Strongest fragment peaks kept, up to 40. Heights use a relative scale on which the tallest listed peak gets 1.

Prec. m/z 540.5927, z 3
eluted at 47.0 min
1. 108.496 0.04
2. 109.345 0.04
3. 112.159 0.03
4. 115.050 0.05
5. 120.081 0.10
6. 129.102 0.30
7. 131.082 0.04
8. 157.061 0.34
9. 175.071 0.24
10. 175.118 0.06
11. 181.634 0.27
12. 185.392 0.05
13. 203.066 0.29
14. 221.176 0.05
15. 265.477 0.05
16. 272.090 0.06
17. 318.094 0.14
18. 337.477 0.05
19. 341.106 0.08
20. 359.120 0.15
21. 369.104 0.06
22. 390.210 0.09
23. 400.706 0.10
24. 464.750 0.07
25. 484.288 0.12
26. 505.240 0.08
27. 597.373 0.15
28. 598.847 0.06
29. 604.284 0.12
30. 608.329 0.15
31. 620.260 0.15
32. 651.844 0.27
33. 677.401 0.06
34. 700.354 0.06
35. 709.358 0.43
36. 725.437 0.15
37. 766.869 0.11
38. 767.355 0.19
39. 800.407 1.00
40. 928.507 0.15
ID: SDDSSSIKPVWNER
Est. probability: 99%
PTMs: none; Chemical formula: C68H106N20O26; Monoisotopic mass: 1618.7587 Da; Precursor mass error: -1.5 ppm; Bond coverage: 8 of 13; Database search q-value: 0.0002; Precursor neutral mass: 1618.756 Da; Stretches of unproven order: S5-I7, P9-V10, W11-E13
Ions assigned:
1. 108.496 0.04 (?)
2. 109.345 0.04 (?)
3. 112.159 0.03 (?)
4. 115.050 0.05 (?)
5. 120.081 0.10 (?)
6. 129.102 0.30 (?)
7. 131.082 0.04 (?)
8. 157.061 0.34 (?)
9. 175.071 0.24 (a2)
10. 175.118 0.06 (y1)
11. 181.634 0.27 (?)
12. 185.392 0.05 (?)
13. 203.066 0.29 (b2)
14. 221.176 0.05 (?)
15. 265.477 0.05 (?)
16. 272.090 0.06 (?)
17. 318.094 0.14 (b3)
18. 337.477 0.05 (?)
19. 341.106 0.08 (?)
20. 359.120 0.15 (?)
21. 369.104 0.06 (?)
22. 390.210 0.09 (?)
23. 400.706 0.10 (y6++)
24. 464.750 0.07 (y7++)
25. 484.288 0.12 (?)
26. 505.240 0.08 (?)
27. 597.373 0.15 (?)
28. 598.847 0.06 (?)
29. 604.284 0.12 (y4)
30. 608.329 0.15 (y10++)
31. 620.260 0.15 (?)
32. 651.844 0.27 (y11++)
33. 677.401 0.06 (?)
34. 700.354 0.06 (y12-H2O++)
35. 709.358 0.43 (y12++)
36. 725.437 0.15 (?)
37. 766.869 0.11 (y13++)
38. 767.355 0.19 (?)
39. 800.407 1.00 (y6)
40. 928.507 0.15 (y7)

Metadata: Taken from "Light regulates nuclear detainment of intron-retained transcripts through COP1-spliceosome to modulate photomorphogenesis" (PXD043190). organism=Arabidopsis thaliana. Proteins were digested with trypsin. Instrument used: Orbitrap Fusion. Fragmentation used: HCD.